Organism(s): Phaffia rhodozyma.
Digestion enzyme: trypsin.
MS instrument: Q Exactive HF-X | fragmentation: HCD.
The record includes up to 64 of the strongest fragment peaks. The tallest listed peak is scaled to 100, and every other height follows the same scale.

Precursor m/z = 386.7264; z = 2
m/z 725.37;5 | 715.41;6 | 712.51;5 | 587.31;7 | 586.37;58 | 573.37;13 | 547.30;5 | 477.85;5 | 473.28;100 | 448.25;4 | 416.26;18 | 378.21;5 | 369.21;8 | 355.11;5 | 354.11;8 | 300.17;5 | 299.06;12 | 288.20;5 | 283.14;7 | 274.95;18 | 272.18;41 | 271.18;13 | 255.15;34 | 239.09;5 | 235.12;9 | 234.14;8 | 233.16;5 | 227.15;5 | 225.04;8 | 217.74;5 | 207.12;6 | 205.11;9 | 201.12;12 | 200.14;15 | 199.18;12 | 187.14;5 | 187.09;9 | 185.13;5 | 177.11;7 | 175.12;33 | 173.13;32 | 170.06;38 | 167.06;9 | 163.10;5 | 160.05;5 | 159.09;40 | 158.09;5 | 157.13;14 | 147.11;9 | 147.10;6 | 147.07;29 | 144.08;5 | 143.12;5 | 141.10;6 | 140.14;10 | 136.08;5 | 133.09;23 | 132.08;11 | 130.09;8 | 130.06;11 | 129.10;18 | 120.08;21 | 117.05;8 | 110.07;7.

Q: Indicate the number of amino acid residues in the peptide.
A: 7 residues long.

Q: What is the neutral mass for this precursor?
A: 771.438 Da = 2 × (m/z − 1.00728).

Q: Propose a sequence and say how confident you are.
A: WLGGAIR
Probability correct: 99%
Alternatives: none

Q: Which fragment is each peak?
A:
m/z 175.12: y1
m/z 288.20: y2
m/z 416.26: y4
m/z 473.28: y5
m/z 586.37: y6
m/z 300.17: b2
m/z 158.09: y1-NH3
m/z 271.18: y2-NH3
m/z 272.18: a2
m/z 378.21: parent-NH3²⁺
m/z 159.09: W immonium